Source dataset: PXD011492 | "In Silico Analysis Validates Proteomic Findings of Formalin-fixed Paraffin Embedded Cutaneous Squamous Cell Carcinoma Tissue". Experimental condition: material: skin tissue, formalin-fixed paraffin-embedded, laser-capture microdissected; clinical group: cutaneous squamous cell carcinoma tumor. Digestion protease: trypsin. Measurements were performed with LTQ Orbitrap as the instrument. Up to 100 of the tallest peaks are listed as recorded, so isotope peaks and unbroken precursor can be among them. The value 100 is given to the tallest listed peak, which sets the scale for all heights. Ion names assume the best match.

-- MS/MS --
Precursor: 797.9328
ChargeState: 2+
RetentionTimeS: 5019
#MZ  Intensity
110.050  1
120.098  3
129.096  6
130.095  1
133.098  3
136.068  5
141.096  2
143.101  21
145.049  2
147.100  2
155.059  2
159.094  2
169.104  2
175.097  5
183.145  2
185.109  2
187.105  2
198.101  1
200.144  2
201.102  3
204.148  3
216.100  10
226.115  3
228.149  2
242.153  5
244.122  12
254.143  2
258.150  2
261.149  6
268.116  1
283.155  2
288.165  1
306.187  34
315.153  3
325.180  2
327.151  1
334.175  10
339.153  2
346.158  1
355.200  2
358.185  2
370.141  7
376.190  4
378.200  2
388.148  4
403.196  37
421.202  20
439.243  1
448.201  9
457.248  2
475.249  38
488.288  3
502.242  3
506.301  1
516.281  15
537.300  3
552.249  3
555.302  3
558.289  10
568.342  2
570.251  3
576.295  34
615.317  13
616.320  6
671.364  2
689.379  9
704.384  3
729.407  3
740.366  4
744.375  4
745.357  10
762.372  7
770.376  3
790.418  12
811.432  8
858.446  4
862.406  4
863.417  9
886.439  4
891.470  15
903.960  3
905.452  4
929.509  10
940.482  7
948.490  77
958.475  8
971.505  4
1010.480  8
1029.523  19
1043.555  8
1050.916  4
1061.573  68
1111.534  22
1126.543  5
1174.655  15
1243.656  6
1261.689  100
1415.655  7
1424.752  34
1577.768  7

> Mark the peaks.
187.105 -> y2-NH3 | 334.175 -> b2 | 403.196 -> b3-H2O | 421.202 -> b3 | 448.201 -> y4 | 516.281 -> b4-H2O | 558.289 -> y5-H2O | 576.295 -> y5 | 671.364 -> y6-H2O | 689.379 -> y6 | 704.384 -> b6 | 790.418 -> y7 | 891.470 -> y8 | 948.490 -> y9 | 1043.555 -> y10-H2O | 1061.573 -> y10 | 1174.655 -> y11 | 1261.689 -> y12 | 1424.752 -> y13

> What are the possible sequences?
1. (+57.02)-LYSILGTTLKDEGK (85%)
2. anything else (15%)